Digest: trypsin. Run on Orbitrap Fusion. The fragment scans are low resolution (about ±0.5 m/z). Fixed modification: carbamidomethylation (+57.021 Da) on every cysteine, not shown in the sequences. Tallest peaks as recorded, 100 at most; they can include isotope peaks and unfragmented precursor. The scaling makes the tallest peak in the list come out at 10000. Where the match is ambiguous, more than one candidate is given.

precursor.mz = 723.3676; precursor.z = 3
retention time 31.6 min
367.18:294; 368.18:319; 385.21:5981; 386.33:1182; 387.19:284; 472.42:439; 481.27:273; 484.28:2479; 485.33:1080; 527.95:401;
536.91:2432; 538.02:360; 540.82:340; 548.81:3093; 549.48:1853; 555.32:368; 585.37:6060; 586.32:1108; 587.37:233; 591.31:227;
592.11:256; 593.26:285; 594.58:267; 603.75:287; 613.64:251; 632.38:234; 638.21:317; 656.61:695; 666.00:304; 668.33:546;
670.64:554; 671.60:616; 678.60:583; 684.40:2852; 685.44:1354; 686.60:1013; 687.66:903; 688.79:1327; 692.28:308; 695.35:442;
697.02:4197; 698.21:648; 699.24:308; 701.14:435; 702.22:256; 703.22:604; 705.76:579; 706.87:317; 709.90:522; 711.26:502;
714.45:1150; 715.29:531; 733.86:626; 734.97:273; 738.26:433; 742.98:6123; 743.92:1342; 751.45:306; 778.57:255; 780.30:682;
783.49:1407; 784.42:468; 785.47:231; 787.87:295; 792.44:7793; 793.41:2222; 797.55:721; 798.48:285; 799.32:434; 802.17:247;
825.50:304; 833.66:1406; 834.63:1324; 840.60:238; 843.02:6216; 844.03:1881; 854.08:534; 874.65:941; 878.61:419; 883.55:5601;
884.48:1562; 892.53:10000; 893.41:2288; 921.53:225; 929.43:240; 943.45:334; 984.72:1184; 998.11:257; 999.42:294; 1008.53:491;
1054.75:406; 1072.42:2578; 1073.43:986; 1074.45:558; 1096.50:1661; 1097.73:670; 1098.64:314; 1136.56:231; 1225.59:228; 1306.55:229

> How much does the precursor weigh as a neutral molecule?
It comes to 2167.081 Da, via (m/z − 1.00728) × 3.

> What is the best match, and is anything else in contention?
THELPSDYEPSDLVTVPLR [99%]

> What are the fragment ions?
367.18 (y3-H2O) | 385.21 (y3) | 386.33 (y3 iso1) | 481.27 (b4) | 484.28 (y4) | 485.33 (y4 iso1) | 536.91 (b9 2+) | 548.81 (y10 2+) | 585.37 (y5) | 586.32 (y5 iso1) | 684.40 (y6) | 685.44 (y6 iso1) | 742.98 (b13 2+) | 780.30 (b7) | 783.49 (b14-H2O 2+) | 792.44 (b14 2+) | 797.55 (y7) | 798.48 (y7 iso1) | 843.02 (b15 2+) | 883.55 (b16-H2O 2+) | 892.53 (b16 2+) | 943.45 (b8) | 1072.42 (b9) | 1073.43 (b9 iso1) | 1096.50 (y10) | 1225.59 (y11)

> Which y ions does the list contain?
y3, y4, y5, y6, y7, y10 and y11.

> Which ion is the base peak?
m/z 892.53 is due to b16 2+, that is, the first 16 residues (THELPSDYEPSDLVTV), charge 2+.

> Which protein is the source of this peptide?
M15 family metallopeptidase (PTZ04_04305, A0ABT5UKN2), residues 89 to 107 (other genes whose proteins hold it: 2).

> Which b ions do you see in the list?
b4, b7, b8, b9, b13, b14, b15 and b16.